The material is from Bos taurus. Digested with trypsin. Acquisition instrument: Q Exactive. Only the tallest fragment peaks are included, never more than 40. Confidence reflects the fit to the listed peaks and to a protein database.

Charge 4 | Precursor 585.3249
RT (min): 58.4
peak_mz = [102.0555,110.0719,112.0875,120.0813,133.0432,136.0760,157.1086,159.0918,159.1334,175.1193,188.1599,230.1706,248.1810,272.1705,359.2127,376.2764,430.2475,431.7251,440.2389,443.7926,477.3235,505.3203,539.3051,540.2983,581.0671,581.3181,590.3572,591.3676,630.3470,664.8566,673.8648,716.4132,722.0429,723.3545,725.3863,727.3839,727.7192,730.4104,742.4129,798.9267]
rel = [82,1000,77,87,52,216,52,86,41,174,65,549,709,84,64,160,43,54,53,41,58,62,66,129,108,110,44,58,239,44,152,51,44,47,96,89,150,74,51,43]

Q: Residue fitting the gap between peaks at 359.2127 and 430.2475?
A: The distance between the peaks is 71.0348, which fits the residue mass of alanine (A), 71.0371.

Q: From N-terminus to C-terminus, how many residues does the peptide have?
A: A total of 15 residues.

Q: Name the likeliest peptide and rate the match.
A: [TMT6plex]-EAVK[TMT6plex]EEDSIHWQRPR
Certainty: firm, 99%
Next best: -

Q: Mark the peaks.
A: {"H immonium": 110.0719, "tag ion": 230.1706, "b7²⁺": 630.3470, "y1": 175.1193, "b8²⁺": 673.8648, "y8²⁺": 540.2983, "precursor-NH3⁴⁺ 13C": 581.3181, "precursor-NH3⁴⁺": 581.0671, "y5-NH3": 725.3863, "W immonium": 159.0918, "y2": 272.1705, "E immonium": 102.0555, "R-NH3 immonium": 112.0875, "b9²⁺": 730.4104, "y4-NH3": 539.3051, "b1": 359.2127, "y6-NH3²⁺": 431.7251, "y6²⁺": 440.2389, "y1-H2O": 157.1086, "y5": 742.4129, "b8-H2O²⁺": 664.8566, "b10²⁺": 798.9267, "b2": 430.2475, "b4²⁺": 443.7926}

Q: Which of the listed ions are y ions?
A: y1, y2, y5, y6 and y8.

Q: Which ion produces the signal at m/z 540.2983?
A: Peak at m/z 540.2983, assigned y8²⁺: the last 8 residues (SIHWQRPR), charge 2+.

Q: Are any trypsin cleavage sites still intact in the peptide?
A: 1 (after K4).